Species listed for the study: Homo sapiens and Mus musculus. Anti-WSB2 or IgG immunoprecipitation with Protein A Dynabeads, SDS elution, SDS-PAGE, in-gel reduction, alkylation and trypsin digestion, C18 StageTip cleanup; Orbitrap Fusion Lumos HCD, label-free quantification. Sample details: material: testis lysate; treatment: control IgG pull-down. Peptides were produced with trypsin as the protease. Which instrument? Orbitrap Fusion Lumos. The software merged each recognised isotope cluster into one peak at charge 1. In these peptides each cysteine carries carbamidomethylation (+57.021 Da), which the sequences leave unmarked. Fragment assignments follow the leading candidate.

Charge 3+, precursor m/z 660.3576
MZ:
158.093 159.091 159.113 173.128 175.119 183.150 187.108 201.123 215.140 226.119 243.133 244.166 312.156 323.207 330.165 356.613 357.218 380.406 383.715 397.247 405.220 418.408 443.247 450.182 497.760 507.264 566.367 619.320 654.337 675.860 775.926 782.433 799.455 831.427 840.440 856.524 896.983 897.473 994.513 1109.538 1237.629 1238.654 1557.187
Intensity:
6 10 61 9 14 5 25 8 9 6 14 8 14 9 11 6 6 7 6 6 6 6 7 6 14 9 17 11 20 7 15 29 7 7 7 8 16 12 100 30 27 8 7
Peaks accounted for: 175.119 y1, 507.264 y4, 654.337 y5, 782.433 y6, 994.513 y8, 497.760 y8^2+, 1109.538 y9, 1237.629 y10, 619.320 y10^2+, 675.860 y11^2+, 775.926 y13^2+, 840.440 y14^2+, 896.983 y15^2+, 187.108 b2, 158.093 y1-NH3, 831.427 y14-H2O^2+, 159.113 a2, 173.128 int. SL-CO, 201.123 int. SL, 215.140 int. LE-CO, 243.133 int. LE, 312.156 int. LES-H2O, 330.165 int. LES, 443.247 int. LESL
Peptide: SVLESLIKDPDKFQFGR (very high, 99%)
Modifications: none
Theoretical neutral mass: 1978.0524 Da
Error: -0.7 ppm
Cleavages seen: 11 of 16
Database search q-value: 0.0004
Protein: Unconventional myosin-Vb (Myo5b, P21271)
Location: 728-744
Neutral mass: 1978.051 Da